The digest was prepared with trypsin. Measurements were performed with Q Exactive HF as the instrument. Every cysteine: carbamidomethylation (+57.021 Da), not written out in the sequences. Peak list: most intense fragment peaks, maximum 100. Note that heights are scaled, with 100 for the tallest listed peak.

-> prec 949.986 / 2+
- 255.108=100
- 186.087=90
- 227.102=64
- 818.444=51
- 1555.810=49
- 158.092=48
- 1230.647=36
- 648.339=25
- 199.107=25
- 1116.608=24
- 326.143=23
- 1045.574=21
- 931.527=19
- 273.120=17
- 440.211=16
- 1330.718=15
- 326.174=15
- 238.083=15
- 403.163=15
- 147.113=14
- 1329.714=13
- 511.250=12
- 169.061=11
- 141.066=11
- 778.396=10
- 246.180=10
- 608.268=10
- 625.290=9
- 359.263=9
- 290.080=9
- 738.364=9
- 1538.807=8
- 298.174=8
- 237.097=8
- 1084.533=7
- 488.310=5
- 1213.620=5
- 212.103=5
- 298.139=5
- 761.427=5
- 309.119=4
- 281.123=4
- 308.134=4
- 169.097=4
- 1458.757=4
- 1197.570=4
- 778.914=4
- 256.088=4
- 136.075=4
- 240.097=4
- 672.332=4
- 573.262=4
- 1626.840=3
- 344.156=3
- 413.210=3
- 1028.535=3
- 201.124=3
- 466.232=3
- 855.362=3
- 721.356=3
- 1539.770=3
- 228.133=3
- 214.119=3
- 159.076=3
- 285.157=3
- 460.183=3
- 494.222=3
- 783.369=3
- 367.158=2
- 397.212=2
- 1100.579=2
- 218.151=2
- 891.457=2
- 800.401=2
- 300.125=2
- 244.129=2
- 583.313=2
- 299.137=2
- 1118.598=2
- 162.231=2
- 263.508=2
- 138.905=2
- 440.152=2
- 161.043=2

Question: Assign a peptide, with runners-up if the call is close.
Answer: NASAPEVNANLGLCELVK, high

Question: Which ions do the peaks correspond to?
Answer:
b3-H2O+ 255.11
b2+ 186.09
PE internal 227.10
y7+ 818.44
y14+ 1555.81
a2+ 158.09
y11+ 1230.65
y5+ 648.34
PE-CO internal 199.11
y10+ 1116.61
b4-H2O+ 326.14
y9+ 1045.57
y8+ 931.53
b3+ 273.12
PEVN internal 440.21
y12+ 13C 1330.72
LCE internal 403.16
y1+ 147.11
y12+ 1329.71
PEVNA internal 511.25
b2-NH3+ 169.06
AS-H2O internal 141.07
y2+ 246.18
PEVNAN internal 625.29
y3+ 359.26
CE internal 290.08
y14-NH3+ 1538.81
y4+ 488.31
y11-NH3+ 1213.62
APE internal 298.14
y6+ 761.43
AP internal 169.10
y13+ 1458.76
b3-NH3+ 256.09
y15+ 1626.84
b4+ 344.16
NANL internal 413.21
y9-NH3+ 1028.54
NL internal 228.13
VN internal 214.12
AS internal 159.08
VNA internal 285.16
GLCE internal 460.18
b8+ 783.37

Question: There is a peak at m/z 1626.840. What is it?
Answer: The peak at m/z 1626.840 comes from y15+, that is, the last 15 residues (APEVNANLGLCELVK), charge 1+.

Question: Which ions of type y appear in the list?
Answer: y1, y2, y3, y4, y5, y6, y7, y8, y9, y10, y11, y12, y13, y14 and y15.

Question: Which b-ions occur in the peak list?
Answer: b2, b3, b4 and b8.